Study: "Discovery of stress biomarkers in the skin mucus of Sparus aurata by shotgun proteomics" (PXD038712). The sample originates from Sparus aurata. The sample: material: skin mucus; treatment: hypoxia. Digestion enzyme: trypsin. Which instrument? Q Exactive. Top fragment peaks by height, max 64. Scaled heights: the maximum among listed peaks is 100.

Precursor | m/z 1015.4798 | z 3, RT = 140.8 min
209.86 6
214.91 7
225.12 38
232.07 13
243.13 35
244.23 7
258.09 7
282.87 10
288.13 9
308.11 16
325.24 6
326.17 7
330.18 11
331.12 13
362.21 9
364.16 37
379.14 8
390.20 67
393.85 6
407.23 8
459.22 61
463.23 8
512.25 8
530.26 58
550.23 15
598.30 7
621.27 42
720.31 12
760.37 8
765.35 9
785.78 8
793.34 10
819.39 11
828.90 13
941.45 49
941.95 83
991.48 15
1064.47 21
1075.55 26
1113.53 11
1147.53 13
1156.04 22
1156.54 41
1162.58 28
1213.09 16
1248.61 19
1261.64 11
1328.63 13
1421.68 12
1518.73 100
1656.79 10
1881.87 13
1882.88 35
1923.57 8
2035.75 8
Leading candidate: [Acetyl]-SLFC[Carbamidomethyl]AISNEVPEHPC[Carbamidomethyl]VSPVSNQVFER
How sure: fairly confident
Mods: acetylation on the N-terminus, carbamidomethylation on C4 and carbamidomethylation on C15
Molecular formula: C132H202N36O43S2
Precursor error: +0.3 ppm
Backbone bonds with an ion: 12 of 25
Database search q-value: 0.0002
From protein: Pre-mRNA-processing factor 19 (PRPF19, A0A671WYI7)
Order not shown by the fragments: S1-L2, S7-E9, P11-H13, P18-R26
Fragment annotation:
  1075.55 y9+
  1162.58 y10+
  1261.64 y11+
  1421.68 y12+
  1518.73 y13+
  941.45 y16++
  1156.04 y20++
  243.13 b2+
  390.20 b3+
  550.23 b4+
  621.27 b5+
  1064.47 b9+
  819.39 y14-H2O++
  1147.53 y20-NH3++
  225.12 b2-H2O+
  362.21 a3+
  232.07 int(C[Carbamidomethyl]A)
  258.09 int(PC[Carbamidomethyl])
  308.11 int(FC[Carbamidomethyl])
  326.17 int(EVP)
  331.12 int(SNE)
  364.16 int(PEH)
  379.14 int(FC[Carbamidomethyl]A)
  463.23 int(VPEH)
  720.31 int(PEHPC[Carbamidomethyl]V)
  941.95 y16++ isotope
  1156.54 y20++ isotope